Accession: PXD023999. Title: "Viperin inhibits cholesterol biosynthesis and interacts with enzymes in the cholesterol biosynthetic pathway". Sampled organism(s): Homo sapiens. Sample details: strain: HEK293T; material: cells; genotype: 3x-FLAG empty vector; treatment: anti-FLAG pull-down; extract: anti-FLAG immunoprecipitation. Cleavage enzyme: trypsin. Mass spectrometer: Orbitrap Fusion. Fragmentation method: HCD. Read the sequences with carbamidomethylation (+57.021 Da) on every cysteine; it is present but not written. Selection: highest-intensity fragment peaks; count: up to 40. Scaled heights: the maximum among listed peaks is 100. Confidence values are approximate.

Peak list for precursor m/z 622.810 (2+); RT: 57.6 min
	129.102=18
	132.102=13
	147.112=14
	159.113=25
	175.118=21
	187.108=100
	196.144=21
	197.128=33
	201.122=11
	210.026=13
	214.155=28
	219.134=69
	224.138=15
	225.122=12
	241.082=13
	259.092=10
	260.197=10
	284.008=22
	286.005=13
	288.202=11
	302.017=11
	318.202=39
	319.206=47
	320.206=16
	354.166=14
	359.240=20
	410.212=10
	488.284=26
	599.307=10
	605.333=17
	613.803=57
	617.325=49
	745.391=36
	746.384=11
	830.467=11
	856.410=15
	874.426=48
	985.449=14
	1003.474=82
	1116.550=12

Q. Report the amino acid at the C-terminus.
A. R = arginine.

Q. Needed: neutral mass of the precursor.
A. 1243.605 Da, obtained as 2 × (m/z − 1.00728).

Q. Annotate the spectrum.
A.
175.118  y1
288.202  y2
359.240  y3
488.284  y4
617.325  y5
745.391  y6
874.426  y7
1003.474  y8
1116.550  y9
599.307  y5-H2O
856.410  y7-H2O
985.449  y8-H2O
224.138  b2-H2O
225.122  b2-NH3
354.166  b3-NH3
214.155  a2
613.803  p-H2O^2
241.082  EE-H2O internal
259.092  EE internal

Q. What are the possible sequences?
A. QLEEQEEALR
Estimated confidence: 0.99

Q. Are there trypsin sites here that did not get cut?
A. The peptide contains none.